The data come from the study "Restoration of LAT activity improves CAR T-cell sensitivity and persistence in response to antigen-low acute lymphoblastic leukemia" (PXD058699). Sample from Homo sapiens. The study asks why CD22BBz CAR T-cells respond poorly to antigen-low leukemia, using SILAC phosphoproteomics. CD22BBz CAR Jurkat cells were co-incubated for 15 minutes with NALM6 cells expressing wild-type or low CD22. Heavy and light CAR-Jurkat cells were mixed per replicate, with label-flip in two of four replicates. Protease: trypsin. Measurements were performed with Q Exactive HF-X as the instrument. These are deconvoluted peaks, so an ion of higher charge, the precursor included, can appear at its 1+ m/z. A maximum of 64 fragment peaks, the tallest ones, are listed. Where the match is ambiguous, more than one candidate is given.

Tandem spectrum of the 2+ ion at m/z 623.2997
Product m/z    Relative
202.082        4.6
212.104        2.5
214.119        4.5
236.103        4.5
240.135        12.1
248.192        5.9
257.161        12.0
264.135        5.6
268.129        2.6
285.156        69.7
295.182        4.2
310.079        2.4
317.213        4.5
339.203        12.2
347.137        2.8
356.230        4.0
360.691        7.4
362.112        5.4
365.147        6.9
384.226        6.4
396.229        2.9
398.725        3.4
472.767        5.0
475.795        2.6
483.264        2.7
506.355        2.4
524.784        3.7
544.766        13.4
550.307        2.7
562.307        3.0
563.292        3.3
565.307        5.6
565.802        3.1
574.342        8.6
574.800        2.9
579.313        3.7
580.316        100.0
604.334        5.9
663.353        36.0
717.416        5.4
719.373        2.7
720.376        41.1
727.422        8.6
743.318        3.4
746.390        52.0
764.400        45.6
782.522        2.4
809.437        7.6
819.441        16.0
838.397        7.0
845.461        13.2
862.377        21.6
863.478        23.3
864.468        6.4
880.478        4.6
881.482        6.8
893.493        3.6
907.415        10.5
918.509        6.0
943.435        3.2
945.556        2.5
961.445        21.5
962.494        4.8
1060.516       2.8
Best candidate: ANVVTT[Phospho]PSTNR[Label:13C(6)] (high, 99%)
Mods: phosphorylation on T6 and a heavy SILAC label on R11 | Calculated mass: 1244.5858 Da | Bond coverage: 7 of 10 | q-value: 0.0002 | Taxon: Homo sapiens | Measured neutral mass: 1244.585 Da | Stretches of unproven order: A1-N2, T5-T6, N10-R11
Matched peaks:
  214.119 int(NV)
  257.161 a3
  268.129 b3-NH3
  285.156 b3
  295.182 y2
  356.230 a4
  384.226 b4
  396.229 y3
  483.264 y4
  562.307 y5-H2O
  563.292 y5-NH3
  580.316 y5
  663.353 y6-H3PO4
  743.318 y6-H2O
  764.400 y7-H3PO4
  862.377 y7
  943.435 y8-H2O
  961.445 y8
  1060.516 y9